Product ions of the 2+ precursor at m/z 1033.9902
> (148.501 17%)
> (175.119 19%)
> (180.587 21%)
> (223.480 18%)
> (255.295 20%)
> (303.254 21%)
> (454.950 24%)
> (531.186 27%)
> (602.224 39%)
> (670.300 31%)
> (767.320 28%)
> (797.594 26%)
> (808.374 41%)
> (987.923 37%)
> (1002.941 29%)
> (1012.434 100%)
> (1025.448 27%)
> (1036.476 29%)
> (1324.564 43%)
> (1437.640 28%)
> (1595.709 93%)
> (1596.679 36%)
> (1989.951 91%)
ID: ASSLLGTLC(cam)QNNPFC(cam)QTR, fairly high
PTMs: carbamidomethylation on C9 and carbamidomethylation on C15; Molecular formula: C85H139N27O29S2; Calculated monoisotopic mass: 2065.9673 Da; Precursor mass error: -0.7 ppm; Share of listed intensity explained: 30%; Species: Trichoplusia ni; Observed mass: 2065.966 Da; Order not shown by the fragments: A1-L5, G6-T7, C9-Q10, P13-T17
Identified fragments:
> (148.501 17%) unknown
> (175.119 19%) y1
> (180.587 21%) unknown
> (223.480 18%) unknown
> (255.295 20%) unknown
> (303.254 21%) unknown
> (454.950 24%) unknown
> (531.186 27%) unknown
> (602.224 39%) unknown
> (670.300 31%) unknown
> (767.320 28%) unknown
> (797.594 26%) unknown
> (808.374 41%) y6
> (987.923 37%) unknown
> (1002.941 29%) unknown
> (1012.434 100%) unknown
> (1025.448 27%) unknown
> (1036.476 29%) y8
> (1324.564 43%) y10
> (1437.640 28%) y11
> (1595.709 93%) y13
> (1596.679 36%) unknown
> (1989.951 91%) unknown

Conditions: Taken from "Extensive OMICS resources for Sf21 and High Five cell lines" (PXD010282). Species listed for the study: Spodoptera frugiperda and Trichoplusia ni. Conditions of this sample: strain: High Five; material: cells; extract: tryptic peptides, high pH reversed-phase prefractionated; method: MaxQuant Andromeda peak list, HCD FTMS. Digest: trypsin. Fragments with a clear isotope pattern were recalculated as singly charged ions.